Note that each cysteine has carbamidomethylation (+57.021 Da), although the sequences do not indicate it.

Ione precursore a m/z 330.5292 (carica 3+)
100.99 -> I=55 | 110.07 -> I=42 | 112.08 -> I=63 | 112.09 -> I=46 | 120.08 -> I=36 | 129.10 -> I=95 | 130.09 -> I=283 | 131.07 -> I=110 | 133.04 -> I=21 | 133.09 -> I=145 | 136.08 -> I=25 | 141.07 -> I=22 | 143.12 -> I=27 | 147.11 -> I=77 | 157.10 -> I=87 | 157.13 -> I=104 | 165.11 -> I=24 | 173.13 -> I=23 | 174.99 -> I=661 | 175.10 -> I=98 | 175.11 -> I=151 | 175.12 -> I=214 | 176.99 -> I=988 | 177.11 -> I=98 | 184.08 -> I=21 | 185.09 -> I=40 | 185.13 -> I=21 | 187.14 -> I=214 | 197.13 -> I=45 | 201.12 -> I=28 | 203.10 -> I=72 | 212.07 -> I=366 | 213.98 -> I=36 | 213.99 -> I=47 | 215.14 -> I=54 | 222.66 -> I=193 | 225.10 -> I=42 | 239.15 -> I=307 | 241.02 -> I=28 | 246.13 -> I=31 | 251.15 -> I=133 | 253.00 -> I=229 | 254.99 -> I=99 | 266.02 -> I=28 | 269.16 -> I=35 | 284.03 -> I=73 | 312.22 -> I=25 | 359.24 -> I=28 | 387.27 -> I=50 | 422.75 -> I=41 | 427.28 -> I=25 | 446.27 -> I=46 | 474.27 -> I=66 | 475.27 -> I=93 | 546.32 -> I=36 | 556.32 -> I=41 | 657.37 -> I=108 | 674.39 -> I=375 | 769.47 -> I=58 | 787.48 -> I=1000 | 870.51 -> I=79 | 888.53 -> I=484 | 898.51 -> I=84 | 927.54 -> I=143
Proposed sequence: TTLTELRR
Reliability: 0.99
Mods: none
Molecular formula: C41H76N14O14
Mass error: -0.8 ppm
Explained intensity: 34%
Measured neutral mass: 988.566 Da
Order not fixed by the main ion series: T4-E5, L6-R7
Fragment matches:
787.48: y6
888.53: y7
674.39: y5
175.12: y1
222.66: y3²⁺
175.11: a2
657.37: y5-NH3
870.51: y7-H2O
203.10: b2
769.47: y6-H2O
112.09: R-NH3 immonium
556.32: y4-NH3
185.09: b2-H2O
427.28: y3-NH3

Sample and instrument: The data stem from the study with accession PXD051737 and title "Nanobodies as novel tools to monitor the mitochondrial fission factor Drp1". Sample organism: Homo sapiens. Experimental condition: strain: U2OS; material: cell lysate pull-down (bound fraction); extract: nanotrap immunoprecipitation. Digestion of the proteins employed trypsin. Spectra were acquired on Q Exactive HF. Fragment m/z values are singly charged equivalents where a charge could be assigned, and as recorded otherwise.